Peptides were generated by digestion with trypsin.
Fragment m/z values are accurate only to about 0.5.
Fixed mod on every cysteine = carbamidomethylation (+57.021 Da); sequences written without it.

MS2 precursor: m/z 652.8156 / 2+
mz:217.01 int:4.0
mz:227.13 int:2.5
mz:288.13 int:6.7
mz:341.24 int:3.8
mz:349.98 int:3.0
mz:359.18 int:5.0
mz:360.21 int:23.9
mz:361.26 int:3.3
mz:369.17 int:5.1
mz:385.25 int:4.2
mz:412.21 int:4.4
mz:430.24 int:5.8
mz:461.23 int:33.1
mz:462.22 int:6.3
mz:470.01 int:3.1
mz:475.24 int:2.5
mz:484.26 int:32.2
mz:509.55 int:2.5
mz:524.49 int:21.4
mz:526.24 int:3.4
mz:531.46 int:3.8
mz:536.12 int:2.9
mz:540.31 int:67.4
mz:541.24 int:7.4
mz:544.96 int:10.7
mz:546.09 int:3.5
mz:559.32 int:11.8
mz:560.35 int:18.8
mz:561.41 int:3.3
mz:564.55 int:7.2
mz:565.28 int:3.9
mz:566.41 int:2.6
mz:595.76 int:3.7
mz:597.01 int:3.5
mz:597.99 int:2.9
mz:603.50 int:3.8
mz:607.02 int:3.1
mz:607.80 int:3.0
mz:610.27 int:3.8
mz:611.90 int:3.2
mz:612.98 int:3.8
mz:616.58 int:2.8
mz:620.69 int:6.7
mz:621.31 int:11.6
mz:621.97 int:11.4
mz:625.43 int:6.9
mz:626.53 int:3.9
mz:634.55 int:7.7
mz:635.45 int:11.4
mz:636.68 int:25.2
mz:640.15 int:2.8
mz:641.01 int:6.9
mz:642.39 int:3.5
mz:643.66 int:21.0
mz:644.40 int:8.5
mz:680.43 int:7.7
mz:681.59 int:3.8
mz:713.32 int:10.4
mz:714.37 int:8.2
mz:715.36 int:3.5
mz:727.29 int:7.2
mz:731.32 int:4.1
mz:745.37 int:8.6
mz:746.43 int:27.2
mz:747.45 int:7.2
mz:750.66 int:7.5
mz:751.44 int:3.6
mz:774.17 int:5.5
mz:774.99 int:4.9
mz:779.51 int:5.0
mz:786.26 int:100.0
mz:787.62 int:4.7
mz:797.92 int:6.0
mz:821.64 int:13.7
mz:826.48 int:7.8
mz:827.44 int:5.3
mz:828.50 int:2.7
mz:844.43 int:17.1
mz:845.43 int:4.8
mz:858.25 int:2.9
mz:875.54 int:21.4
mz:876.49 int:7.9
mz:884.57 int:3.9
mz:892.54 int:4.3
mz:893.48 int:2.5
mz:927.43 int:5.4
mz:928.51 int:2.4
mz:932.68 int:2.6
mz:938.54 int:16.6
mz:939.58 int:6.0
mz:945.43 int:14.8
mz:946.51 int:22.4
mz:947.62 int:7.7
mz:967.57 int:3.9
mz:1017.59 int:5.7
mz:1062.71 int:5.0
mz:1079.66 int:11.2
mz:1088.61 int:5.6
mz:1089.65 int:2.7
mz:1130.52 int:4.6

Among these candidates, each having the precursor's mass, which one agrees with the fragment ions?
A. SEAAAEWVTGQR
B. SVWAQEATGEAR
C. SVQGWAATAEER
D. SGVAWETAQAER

Answer: A (SEAAAEWVTGQR). Count of matched b and y ions: 19 for A, 3 for B, 3 for C and 3 for D.

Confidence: 0.99
Annotated peaks: b3 288.13; b4-H2O 341.24; b4 359.18; y3 360.21; y3 isotope 361.26; b5-H2O 412.21; b5 430.24; y4 461.23; y4 isotope 462.22; y10++ 544.96; b6 559.32; y5 560.35; y5 isotope 561.41; p-H2O++ 643.66; b7-H2O 727.29; b7 745.37; y6 746.43; y6 isotope 747.45; b8-H2O 826.48; b8-H2O isotope 827.44; b8 844.43; b8 isotope 845.43; y7 875.54; y7 isotope 876.49; b9-H2O 927.43; b9 945.43; y8 946.51; y8 isotope 947.62; y9 1017.59; y10 1088.61; y10 isotope 1089.65; b11 1130.52